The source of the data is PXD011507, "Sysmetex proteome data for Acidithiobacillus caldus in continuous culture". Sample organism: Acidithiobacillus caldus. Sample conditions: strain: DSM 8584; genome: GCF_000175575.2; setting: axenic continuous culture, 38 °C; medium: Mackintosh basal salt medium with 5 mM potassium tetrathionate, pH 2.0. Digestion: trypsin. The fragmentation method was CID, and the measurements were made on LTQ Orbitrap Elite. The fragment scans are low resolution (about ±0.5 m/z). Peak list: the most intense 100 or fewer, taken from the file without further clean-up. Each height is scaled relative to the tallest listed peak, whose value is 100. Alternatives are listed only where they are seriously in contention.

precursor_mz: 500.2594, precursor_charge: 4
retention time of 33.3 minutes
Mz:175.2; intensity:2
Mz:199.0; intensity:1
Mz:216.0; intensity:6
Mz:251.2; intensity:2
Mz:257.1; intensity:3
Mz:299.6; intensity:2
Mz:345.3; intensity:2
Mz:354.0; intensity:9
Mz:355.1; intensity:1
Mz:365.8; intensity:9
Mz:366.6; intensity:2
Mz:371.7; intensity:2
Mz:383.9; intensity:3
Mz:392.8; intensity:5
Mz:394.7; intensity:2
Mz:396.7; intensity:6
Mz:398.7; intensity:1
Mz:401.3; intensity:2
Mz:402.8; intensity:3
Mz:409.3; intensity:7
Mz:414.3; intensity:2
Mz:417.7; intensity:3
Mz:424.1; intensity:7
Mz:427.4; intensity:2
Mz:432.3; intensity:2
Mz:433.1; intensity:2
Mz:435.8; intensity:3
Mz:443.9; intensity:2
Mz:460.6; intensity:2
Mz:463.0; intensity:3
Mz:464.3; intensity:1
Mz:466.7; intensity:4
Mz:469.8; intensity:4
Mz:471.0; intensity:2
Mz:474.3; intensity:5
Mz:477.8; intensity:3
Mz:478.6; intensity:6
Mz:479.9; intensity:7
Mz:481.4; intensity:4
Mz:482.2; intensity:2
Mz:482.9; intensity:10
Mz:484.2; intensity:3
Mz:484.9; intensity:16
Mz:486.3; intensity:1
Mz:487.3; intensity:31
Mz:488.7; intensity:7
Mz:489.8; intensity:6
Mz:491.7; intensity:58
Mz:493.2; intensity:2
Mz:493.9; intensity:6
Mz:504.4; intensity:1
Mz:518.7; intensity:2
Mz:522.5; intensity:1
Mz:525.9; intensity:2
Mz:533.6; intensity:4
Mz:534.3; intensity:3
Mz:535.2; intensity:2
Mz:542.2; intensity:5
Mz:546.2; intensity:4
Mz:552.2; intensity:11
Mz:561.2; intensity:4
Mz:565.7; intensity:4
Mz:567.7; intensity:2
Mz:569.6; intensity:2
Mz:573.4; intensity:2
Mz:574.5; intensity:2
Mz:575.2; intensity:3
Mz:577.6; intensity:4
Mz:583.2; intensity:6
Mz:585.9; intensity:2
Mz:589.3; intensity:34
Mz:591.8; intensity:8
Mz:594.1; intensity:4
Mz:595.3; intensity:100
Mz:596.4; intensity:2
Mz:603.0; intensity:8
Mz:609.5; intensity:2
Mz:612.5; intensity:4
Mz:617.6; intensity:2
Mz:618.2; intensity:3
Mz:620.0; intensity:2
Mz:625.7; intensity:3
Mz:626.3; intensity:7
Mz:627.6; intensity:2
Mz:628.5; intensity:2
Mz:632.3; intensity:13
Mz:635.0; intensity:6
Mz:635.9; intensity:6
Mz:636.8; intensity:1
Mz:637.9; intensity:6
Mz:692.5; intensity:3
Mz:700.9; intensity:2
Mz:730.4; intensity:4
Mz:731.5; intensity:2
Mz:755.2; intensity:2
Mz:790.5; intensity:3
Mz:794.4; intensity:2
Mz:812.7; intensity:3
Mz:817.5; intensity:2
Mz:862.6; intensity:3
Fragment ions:
y6	730.4
y6++	365.8
y10++	603.0
y14+++	552.2
y15+++ +E	595.3
b2 +SQ	216.0
y4-NH3	487.3
y6 M+1	731.5
Best candidate: SQERPPVHIHSPEEVEK
Conf.: confident
Molecular formula: C86H136N26O29 | Precursor error: +5.9 ppm | Bond coverage: 4 of 16 | Protein: Methionine aminopeptidase (map, A0A1E7YTF0) | Protein's organism: Acidithiobacillus caldus | Precursor neutral mass: 1997.008 Da